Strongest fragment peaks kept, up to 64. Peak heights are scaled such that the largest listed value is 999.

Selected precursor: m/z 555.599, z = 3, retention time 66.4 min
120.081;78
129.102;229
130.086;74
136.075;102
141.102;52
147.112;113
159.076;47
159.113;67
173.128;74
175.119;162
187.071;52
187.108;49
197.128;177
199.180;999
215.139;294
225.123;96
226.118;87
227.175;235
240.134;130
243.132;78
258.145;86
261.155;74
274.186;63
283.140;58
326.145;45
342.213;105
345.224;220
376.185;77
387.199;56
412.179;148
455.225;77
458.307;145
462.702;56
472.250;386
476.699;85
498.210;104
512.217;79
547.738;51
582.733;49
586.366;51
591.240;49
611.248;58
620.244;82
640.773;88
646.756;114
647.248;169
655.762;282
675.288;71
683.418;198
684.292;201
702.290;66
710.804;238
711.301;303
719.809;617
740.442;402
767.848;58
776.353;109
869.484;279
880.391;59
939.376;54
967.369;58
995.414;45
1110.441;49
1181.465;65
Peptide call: LIASVADDEAAVPNNK with a calcium ion in place of two protons (+37.947 Da) (unlocalised)
Probability: 0.90
Protein's organism: Mus musculus
Identified fragments:
- y1-H2O, 129.10
- y1-NH3, 130.09
- y1, 147.11
- internal AS, 159.08
- internal SV-CO, 159.11
- internal AD, 187.07
- internal SV, 187.11
- internal VP, 197.13
- a2, 199.18
- b2, 227.18
- internal ASV-H2O, 240.13
- internal ASV, 258.15
- y2, 261.16
- internal PNN, 326.15
- y4-NH3, 455.23
- y4, 472.25
- y9 2+, 498.21
- y11-NH3 2+, 582.73
- y11 2+, 591.24
- y12 2+, 640.77
- y13-H2O 2+, 675.29
- y13 2+, 684.29
- y14-H2O 2+, 710.80
- y14-NH3 2+, 711.30
- y14 2+, 719.81
- y15-NH3 2+, 767.85
- y15 2+, 776.35
- y8, 880.39
- y9, 995.41
- y10, 1110.44
- y11, 1181.47

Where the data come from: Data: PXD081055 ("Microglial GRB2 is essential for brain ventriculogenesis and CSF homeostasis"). Material from Mus musculus was analysed. Cleavage enzyme: trypsin. Instrument and fragmentation method: Q Exactive Plus, HCD.